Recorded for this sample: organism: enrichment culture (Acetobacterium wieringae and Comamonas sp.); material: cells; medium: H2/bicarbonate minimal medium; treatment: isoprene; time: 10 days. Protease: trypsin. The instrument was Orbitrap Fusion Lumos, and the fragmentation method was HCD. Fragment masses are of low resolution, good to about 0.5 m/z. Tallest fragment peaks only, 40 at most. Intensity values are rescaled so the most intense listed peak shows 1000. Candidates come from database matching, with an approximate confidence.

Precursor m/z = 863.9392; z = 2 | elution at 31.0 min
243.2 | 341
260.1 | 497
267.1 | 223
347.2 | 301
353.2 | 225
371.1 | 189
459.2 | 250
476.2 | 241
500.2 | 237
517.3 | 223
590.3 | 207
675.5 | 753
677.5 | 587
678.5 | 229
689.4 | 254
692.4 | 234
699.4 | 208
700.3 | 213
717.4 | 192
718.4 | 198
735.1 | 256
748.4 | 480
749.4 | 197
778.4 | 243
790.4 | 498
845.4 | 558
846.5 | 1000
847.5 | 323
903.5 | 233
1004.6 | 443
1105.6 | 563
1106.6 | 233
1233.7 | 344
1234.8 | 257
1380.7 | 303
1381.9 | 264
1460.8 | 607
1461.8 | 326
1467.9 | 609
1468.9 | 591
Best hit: MQSFQTTLISEEGKK [confident, 99%]
PTMs: none
Molecular formula: C74H123N19O26S
Precursor error: +1.8 ppm
Cleavages seen: 9 of 14
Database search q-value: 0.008
Assigned peaks:
mz,ion
243.2,b2-NH3
260.1,b2
347.2,b3
476.2,b4-H2O
590.3,y5
677.5,y6
678.5,y6 13C
790.4,y7
903.5,y8
1004.6,y9
1105.6,y10
1106.6,y10 13C
1233.7,y11
1234.8,y11 13C
1380.7,y12
1381.9,y12 13C
1467.9,y13
1468.9,y13 13C